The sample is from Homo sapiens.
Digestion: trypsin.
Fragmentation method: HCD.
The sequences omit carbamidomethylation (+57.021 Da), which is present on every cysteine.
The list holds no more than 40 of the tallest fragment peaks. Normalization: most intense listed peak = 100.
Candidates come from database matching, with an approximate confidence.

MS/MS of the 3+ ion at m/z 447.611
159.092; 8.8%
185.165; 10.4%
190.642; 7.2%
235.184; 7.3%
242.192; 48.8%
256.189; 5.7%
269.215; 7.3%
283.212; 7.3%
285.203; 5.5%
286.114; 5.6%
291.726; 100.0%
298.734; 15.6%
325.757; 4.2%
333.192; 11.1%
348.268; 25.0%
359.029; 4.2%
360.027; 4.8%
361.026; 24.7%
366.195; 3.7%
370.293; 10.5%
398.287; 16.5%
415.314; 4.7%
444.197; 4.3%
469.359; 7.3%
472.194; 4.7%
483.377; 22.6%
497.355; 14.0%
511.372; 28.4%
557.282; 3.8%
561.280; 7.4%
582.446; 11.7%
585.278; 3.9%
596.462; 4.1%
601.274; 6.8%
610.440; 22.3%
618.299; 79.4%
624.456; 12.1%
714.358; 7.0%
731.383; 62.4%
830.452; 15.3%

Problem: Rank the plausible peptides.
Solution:
#1 RKIIVLGNNWK: 99%

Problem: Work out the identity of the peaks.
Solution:
m/z 618.299: y5
m/z 731.383: y6
m/z 511.372: b4
m/z 483.377: a4
m/z 610.440: b5
m/z 398.287: b3
m/z 830.452: y7
m/z 582.446: a5
m/z 333.192: y2
m/z 370.293: a3
m/z 159.092: imm(W)
m/z 561.280: y4
m/z 190.642: b3-H2O(2+)
m/z 714.358: y6-NH3
m/z 601.274: y5-NH3
m/z 256.189: b4(2+)
m/z 286.114: int. GNN
m/z 285.203: b2
m/z 472.194: int. GNNW
m/z 366.195: y6(2+)